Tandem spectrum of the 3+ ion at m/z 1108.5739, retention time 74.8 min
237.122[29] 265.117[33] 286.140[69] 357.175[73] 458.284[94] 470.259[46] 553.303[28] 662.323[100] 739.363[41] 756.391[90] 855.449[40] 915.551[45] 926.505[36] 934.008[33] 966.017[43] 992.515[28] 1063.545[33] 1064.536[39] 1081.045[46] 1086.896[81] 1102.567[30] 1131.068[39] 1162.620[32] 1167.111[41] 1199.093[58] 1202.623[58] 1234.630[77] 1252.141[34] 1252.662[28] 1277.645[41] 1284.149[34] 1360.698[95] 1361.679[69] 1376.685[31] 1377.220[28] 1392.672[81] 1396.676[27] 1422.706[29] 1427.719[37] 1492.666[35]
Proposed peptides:
#1 VADALTNAVAHVDDM(ox)PNALSALSDLHAHK(me3)LR	less likely, 25%
Observed mass: 3322.700 Da
Marked peaks: 286.140 -> b3, 357.175 -> b4, 470.259 -> b5, 553.303 -> b6-H2O, 739.363 -> b8-NH3, 756.391 -> b8, 855.449 -> b9, 926.505 -> b10, 1063.545 -> b11, 1102.567 -> p-H2O³⁺, 1131.068 -> y20²⁺, 1162.620 -> b12, 1277.645 -> b13, 1377.220 -> y25²⁺, 1392.672 -> b14, 1427.719 -> y26²⁺

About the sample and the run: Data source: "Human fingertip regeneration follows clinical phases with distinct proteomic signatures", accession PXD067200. Sample organism: Homo sapiens. The sample: material: wound fluid; clinical group: fingertip amputation wound; treatment: silicone finger cap. Peptides were generated by digestion with trypsin. The instrument in this experiment was Q Exactive HF.